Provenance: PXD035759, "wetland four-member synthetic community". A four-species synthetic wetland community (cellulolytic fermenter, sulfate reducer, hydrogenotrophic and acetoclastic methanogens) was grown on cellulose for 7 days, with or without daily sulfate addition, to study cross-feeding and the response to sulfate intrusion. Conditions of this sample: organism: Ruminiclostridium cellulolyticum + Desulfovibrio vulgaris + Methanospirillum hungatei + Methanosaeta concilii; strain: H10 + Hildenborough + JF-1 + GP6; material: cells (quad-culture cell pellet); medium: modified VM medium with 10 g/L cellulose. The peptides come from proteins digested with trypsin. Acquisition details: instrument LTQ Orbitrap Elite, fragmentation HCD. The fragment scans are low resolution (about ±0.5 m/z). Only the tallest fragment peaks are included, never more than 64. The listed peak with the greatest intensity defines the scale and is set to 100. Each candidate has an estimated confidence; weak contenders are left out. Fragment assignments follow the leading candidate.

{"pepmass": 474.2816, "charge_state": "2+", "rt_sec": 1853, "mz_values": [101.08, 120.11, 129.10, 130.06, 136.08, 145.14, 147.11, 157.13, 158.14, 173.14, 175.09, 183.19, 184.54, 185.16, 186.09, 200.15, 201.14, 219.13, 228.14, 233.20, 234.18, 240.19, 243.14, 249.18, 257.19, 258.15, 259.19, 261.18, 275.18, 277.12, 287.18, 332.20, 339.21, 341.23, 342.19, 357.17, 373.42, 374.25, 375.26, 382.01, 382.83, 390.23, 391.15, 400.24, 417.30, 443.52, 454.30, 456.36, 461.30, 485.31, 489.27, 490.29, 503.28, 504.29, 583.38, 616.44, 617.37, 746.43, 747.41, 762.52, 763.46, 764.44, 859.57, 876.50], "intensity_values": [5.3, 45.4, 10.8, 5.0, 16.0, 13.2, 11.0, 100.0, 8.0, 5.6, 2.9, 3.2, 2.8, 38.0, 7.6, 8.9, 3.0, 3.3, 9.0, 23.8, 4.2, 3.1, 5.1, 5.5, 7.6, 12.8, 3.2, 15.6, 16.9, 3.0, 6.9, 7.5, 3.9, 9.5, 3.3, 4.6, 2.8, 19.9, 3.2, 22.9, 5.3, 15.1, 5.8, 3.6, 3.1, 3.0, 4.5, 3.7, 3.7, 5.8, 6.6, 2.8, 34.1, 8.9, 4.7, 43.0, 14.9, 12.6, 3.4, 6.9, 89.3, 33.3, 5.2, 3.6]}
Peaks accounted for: 120.11 F immonium; 129.10 y1-H2O; 147.11 y1; 157.13 a2; 185.16 b2; 257.19 y2-H2O; 258.15 y2-NH3; 275.18 y2; 332.20 b3; 357.17 y3-NH3; 374.25 y3; 375.26 y3 iso1; 417.30 a4; 485.31 y4-H2O; 503.28 y4; 504.29 y4 iso1; 616.44 y5; 617.37 y5 iso1; 746.43 y6-NH3; 747.41 y6-NH3 iso1; 763.46 y6; 764.44 y6 iso1; 859.57 y7-NH3; 876.50 y7
Assignment: ALFLEVQK, 0.99
Elemental formula: C45H74N10O12
Share of listed intensity explained: 66%
Bonds covered: 7 of 7
Protein: Resolvase domain protein (Ccel_3078, B8I938)
Protein positions: 264-271
Species: Ruminiclostridium cellulolyticum
Observed mass: 946.549 Da